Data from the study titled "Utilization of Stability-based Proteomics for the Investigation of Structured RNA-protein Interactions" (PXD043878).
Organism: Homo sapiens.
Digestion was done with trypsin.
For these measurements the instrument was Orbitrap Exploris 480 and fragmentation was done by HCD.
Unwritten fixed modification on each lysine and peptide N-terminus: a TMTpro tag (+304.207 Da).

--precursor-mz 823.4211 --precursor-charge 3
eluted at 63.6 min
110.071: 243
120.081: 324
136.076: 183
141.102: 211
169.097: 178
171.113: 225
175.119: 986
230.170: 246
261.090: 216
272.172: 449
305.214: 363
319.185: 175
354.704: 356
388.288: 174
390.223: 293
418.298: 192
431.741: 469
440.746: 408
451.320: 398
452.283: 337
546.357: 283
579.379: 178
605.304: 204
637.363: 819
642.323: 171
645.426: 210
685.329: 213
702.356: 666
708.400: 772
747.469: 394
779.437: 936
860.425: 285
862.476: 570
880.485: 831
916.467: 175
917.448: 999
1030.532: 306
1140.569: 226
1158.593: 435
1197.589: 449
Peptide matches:
* FGQAATMEGIGAIGGTPPAFN(deam)R, probability 0.95
Modifications: deamidation on N21 | Molecular formula: C103[13C]7H171N27[15N]2O33S | Monoisotopic mass: 2467.2490 Da | Precursor error: -3.1 ppm | Explained intensity: 68% | Cleavages seen: 14 of 21 | Observed mass: 2467.241 Da | Residues the ladder does not order: G2-Q3, M7-E8, G11-A12, G15-T16, P18-N21
Marked peaks: 175.119 is y1 | 605.304 is y5 | 702.356 is y6 | 860.425 is y8 | 917.448 is y9 | 1030.532 is y10 | 1158.593 is y12 | 452.283 is b1 | 637.363 is b3 | 708.400 is b4 | 779.437 is b5 | 880.485 is b6 | 1140.569 is b8 | 1197.589 is b9 | 685.329 is y6-NH3 | 862.476 is b6-H2O | 141.102 is int(PA-CO) | 169.097 is int(PA) | 171.113 is int(GI) | 261.090 is int(ME) | 120.081 is F immonium | 305.214 is intact tag